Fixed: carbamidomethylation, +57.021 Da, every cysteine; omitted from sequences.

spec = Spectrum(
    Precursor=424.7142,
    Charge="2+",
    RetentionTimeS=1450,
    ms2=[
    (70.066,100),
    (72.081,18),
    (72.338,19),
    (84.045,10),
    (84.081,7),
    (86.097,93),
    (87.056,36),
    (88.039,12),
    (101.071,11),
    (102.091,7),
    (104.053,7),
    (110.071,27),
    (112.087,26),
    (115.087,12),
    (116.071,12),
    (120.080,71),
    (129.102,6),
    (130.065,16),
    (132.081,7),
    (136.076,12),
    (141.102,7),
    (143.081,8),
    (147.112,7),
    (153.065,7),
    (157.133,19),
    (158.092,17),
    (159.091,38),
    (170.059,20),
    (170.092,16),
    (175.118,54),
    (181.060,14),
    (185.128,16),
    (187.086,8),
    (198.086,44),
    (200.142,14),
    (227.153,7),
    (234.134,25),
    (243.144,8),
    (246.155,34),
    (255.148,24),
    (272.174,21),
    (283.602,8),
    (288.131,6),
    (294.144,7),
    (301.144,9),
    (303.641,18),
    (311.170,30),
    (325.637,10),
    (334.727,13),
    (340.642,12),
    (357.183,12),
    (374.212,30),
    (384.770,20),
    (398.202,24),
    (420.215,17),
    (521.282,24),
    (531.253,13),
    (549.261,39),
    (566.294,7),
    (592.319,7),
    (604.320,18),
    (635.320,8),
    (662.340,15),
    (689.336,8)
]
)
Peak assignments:
84.045: imm(E-H2O)
86.097: imm(L/I)
112.087: imm(R-NH3)
158.092: y_1-NH3
159.091: imm(W)
175.118: y_1
272.174: a_2
420.215: y_4
531.253: y_5-H2O
549.261: y_5
662.340: y_6
Best candidate: WLESTGR
Chance of being right: 0.99
Elemental formula: C37H57N11O12
Calculated mass: 847.4188 Da
Precursor mass error: -5.9 ppm
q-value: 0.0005
Protein match: Nicotinate phosphoribosyltransferase (pncB, A0A0K2GH92)
Protein positions: 70-76
Organism: Nitrospira moscoviensis
Neutral mass: 847.414 Da
Order taken from the database: S4-G6

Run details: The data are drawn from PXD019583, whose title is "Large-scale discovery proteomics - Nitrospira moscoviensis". Sample source (organism): Nitrospira moscoviensis. The sample: run type: fraction series; strain: M-1; genome: NZ_CP011801.1; material: cells; medium: NOB mineral salts medium with nitrite; setting: membrane bioreactor, steady state; extract: soluble protein fraction, high pH reversed-phase fractionated; fraction: high pH fraction 8. Protein cleavage by trypsin. Acquired on Q Exactive.